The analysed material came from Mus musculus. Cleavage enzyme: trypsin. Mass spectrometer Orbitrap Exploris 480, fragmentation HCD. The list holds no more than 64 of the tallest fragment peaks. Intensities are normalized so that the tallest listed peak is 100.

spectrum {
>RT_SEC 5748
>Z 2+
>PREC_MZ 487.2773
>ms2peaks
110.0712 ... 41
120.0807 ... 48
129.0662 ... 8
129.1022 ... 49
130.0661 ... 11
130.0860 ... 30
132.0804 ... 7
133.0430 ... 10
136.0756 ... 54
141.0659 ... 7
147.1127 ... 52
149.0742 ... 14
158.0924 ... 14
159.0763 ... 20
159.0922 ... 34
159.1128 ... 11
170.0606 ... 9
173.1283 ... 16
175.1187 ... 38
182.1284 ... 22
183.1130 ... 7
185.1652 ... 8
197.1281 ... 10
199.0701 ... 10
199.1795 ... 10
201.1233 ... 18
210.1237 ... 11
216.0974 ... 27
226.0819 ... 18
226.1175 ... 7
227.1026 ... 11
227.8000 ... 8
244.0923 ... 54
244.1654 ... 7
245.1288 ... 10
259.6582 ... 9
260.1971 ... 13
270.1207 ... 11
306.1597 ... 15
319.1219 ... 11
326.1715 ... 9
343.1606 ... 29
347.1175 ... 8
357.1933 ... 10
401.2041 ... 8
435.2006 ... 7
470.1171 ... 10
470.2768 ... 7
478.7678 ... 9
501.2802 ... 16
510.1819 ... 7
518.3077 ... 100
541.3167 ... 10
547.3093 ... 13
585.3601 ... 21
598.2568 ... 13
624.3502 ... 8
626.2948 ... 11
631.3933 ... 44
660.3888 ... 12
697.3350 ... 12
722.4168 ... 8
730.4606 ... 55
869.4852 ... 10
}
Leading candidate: NEVIPFVR
How sure: fairly confident, 95%
Mods: none
Formula: C45H72N12O12
Calculated mass: 972.5393 Da
Mass error: +0.8 ppm
Matched intensity: 38%
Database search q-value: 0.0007
Species: Mus musculus
Observed mass: 972.540 Da
Ions assigned:
m/z 120.0807: imm F
m/z 158.0924: y1-NH3
m/z 175.1187: y1
m/z 216.0974: a2
m/z 226.0819: b2-H2O
m/z 244.0923: b2
m/z 259.6582: y4++
m/z 343.1606: b3
m/z 478.7678: precursor-NH3++
m/z 501.2802: y4-NH3
m/z 518.3077: y4
m/z 631.3933: y5
m/z 730.4606: y6